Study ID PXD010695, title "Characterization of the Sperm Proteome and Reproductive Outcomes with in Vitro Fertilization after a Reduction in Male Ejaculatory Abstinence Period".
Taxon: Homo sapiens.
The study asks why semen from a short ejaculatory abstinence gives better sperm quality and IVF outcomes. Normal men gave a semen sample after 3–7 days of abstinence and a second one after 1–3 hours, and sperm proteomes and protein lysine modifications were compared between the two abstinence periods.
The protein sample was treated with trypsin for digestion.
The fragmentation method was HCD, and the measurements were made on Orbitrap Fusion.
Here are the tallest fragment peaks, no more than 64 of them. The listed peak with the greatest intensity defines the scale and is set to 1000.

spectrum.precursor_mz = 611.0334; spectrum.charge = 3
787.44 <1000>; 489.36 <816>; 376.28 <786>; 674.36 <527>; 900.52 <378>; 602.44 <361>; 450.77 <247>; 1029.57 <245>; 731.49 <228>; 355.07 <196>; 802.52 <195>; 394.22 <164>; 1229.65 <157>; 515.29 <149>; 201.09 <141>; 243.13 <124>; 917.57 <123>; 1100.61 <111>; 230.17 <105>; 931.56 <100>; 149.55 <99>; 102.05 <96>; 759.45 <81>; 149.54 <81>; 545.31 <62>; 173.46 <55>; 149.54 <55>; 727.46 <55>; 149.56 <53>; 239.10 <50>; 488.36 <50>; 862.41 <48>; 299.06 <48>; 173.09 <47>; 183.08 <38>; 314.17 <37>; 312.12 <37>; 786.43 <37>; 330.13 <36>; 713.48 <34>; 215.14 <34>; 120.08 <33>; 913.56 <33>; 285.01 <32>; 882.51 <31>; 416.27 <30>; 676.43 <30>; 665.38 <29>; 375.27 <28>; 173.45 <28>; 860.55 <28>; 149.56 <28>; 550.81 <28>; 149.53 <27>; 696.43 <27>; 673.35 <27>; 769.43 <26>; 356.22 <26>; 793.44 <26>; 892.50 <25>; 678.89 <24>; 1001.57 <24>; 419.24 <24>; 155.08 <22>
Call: (tmt)-SVEELLEAELLK(tmt) [99%]
Formula: C77[13C]8H145N15[15N]2O26
Calculated mass: 1830.0756 Da
Explained intensity: 75%
Bond coverage: 10 of 11
Organism: Homo sapiens
Neutral mass: 1830.078 Da
Explained peaks:
787.44 <1000> <b5>; 489.36 <816> <y2>; 376.28 <786> <y1>; 674.36 <527> <b4>; 900.52 <378> <b6>; 602.44 <361> <y3>; 450.77 <247> <?>; 1029.57 <245> <b7>; 731.49 <228> <y4>; 355.07 <196> <?>; 802.52 <195> <y5>; 394.22 <164> <?>; 1229.65 <157> <b9>; 515.29 <149> <?>; 201.09 <141> <internal-EA>; 243.13 <124> <internal-EL>; 917.57 <123> <?>; 1100.61 <111> <b8>; 230.17 <105> <intact tag>; 931.56 <100> <y6>; 149.55 <99> <?>; 102.05 <96> <immonium E>; 759.45 <81> <a5>; 149.54 <81> <?>; 545.31 <62> <b3>; 173.46 <55> <?>; 149.54 <55> <?>; 727.46 <55> <?>; 149.56 <53> <?>; 239.10 <50> <?>; 488.36 <50> <?>; 862.41 <48> <?>; 299.06 <48> <?>; 173.09 <47> <internal-EA-CO>; 183.08 <38> <internal-EA-H2O>; 314.17 <37> <internal-LEA>; 312.12 <37> <internal-EAE-H2O>; 786.43 <37> <?>; 330.13 <36> <internal-EAE>; 713.48 <34> <y4-H2O>; 215.14 <34> <internal-EL-CO>; 120.08 <33> <?>; 913.56 <33> <y6-H2O>; 285.01 <32> <?>; 882.51 <31> <b6-H2O>; 416.27 <30> <b2>; 676.43 <30> <?>; 665.38 <29> <?>; 375.27 <28> <?>; 173.45 <28> <?>; 860.55 <28> <?>; 149.56 <28> <?>; 550.81 <28> <?>; 149.53 <27> <?>; 696.43 <27> <?>; 673.35 <27> <?>; 769.43 <26> <b5-H2O>; 356.22 <26> <internal-ELL>; 793.44 <26> <?>; 892.50 <25> <?>; 678.89 <24> <?>; 1001.57 <24> <a7>; 419.24 <24> <?>; 155.08 <22> <?>